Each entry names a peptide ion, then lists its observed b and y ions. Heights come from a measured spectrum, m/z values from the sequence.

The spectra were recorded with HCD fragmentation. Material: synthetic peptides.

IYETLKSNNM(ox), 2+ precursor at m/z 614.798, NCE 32
pic 166.053 / 29 (y1); pic 277.155 / 85 (b2); pic 280.096 / 19 (y2); pic 406.197 / 17 (b3); pic 481.171 / 17 (y4); pic 507.245 / 15 (b4)
pic 609.266 / 63 (y5); pic 722.350 / 36 (y6); pic 823.398 / 69 (y7); pic 952.440 / 100 (y8); pic 1115.504 / 29 (y9)

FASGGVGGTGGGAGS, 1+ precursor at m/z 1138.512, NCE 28
pic 163.071 / 1 (y2); pic 219.113 / 2 (b2); pic 234.108 / 1 (y3); pic 291.130 / 5 (y4); pic 306.145 / 2 (b3); pic 348.151 / 7 (y5)
pic 363.166 / 2 (b4); pic 405.173 / 18 (y6); pic 420.188 / 9 (b5); pic 506.221 / 24 (y7); pic 519.256 / 18 (b6); pic 563.242 / 32 (y8)
pic 576.278 / 10 (b7); pic 620.263 / 100 (y9); pic 633.299 / 10 (b8); pic 719.332 / 17 (y10); pic 734.347 / 17 (b9); pic 776.353 / 17 (y11)
pic 791.368 / 7 (b10); pic 833.375 / 22 (y12); pic 848.390 / 8 (b11); pic 905.411 / 11 (b12); pic 920.407 / 25 (y13); pic 976.448 / 19 (b13)
pic 991.444 / 3 (y14); pic 1033.470 / 9 (b14)

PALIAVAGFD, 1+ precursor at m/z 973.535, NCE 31
pic 169.097 / 33 (b2); pic 281.113 / 4 (y2); pic 282.181 / 93 (b3); pic 338.135 / 3 (y3); pic 395.265 / 45 (b4); pic 409.172 / 5 (y4)
pic 466.302 / 100 (b5); pic 508.240 / 3 (y5); pic 565.371 / 36 (b6); pic 579.277 / 3 (y6); pic 636.408 / 13 (b7); pic 692.361 / 1 (y7)
pic 693.429 / 8 (b8); pic 840.498 / 2 (b9)